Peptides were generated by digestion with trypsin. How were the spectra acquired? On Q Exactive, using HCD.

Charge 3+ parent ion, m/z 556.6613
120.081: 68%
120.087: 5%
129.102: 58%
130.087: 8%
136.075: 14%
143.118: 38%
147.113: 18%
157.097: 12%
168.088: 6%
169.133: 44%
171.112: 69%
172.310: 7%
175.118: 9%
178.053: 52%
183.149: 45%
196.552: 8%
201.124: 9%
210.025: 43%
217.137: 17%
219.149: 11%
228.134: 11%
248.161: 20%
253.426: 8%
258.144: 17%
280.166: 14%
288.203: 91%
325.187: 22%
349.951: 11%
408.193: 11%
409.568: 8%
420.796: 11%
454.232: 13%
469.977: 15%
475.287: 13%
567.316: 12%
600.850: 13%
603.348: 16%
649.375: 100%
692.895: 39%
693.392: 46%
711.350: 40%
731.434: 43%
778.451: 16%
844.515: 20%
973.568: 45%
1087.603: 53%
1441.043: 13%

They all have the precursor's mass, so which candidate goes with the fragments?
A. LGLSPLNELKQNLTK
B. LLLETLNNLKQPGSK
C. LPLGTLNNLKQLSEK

A
Count of matched b and y ions: 12 for A, 1 for B and 1 for C.

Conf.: very strong
Interpreted peaks:
* 147.113 = y1
* 248.161 = y2
* 475.287 = y4
* 603.348 = y5
* 731.434 = y6
* 844.515 = y7
* 973.568 = y8
* 1087.603 = y9
* 600.850 = y10++
* 649.375 = y11++
* 692.895 = y12++
* 171.112 = b2
* 129.102 = y1-H2O
* 130.087 = y1-NH3
* 143.118 = a2
* 258.144 = internal GLS
* 325.187 = internal PLN
* 454.232 = internal PLNE
* 567.316 = internal PLNEL
* 693.392 = y12++ isotope